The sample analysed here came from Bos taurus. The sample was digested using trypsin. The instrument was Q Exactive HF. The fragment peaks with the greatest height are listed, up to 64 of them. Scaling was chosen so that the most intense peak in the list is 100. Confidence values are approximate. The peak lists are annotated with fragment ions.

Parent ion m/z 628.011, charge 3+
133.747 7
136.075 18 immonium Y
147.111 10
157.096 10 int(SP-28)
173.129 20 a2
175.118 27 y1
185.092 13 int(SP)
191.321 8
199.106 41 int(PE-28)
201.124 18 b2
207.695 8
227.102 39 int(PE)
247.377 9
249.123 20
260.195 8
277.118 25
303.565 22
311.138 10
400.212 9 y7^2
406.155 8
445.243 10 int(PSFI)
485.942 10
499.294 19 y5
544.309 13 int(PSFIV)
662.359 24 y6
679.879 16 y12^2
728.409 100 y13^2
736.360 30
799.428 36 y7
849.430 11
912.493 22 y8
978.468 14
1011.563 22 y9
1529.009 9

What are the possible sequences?
LSPEPSFIVLHYAGPVR
Match confidence: 99%

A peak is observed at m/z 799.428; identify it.
m/z 799.428, ion y7, the last 7 residues (HYAGPVR), charge 1+.

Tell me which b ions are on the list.
b2.